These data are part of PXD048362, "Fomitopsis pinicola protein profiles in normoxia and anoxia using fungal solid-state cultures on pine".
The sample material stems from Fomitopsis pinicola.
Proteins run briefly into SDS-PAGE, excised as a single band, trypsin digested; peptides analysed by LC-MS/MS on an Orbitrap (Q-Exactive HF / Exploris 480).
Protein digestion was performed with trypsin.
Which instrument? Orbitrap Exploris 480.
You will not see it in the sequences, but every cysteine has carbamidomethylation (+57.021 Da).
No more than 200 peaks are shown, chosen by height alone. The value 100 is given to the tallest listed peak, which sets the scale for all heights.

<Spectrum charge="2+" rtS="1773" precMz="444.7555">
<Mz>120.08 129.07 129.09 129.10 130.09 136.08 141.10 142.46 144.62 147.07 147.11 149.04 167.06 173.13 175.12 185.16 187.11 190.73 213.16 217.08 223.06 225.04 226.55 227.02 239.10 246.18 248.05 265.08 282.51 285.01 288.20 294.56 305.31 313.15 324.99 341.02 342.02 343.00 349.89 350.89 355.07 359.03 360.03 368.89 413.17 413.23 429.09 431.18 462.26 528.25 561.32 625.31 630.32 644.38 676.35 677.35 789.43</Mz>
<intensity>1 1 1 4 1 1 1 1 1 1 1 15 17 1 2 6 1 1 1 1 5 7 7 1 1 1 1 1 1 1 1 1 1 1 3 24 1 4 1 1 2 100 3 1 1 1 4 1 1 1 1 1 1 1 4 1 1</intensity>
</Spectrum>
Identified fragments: 129.10 is y1-H2O, 130.09 is y1-NH3, 147.11 is y1, 185.16 is a2, 213.16 is b2, 246.18 is y2, 462.26 is y4, 561.32 is y5, 625.31 is b6-H2O, 676.35 is y6, 677.35 is y6 iso1, 789.43 is y7
Proposed sequence: VIDVSEVK
Match confidence: very likely
PTMs: none; Monoisotopic mass: 887.4964 Da; Error: +0.1 ppm; Share of listed intensity explained: 10%; Protein: RNA helicase (FOMPIDRAFT_1029640, S8E9E5); Precursor neutral mass: 887.496 Da; Stretches of unproven order: S5-E6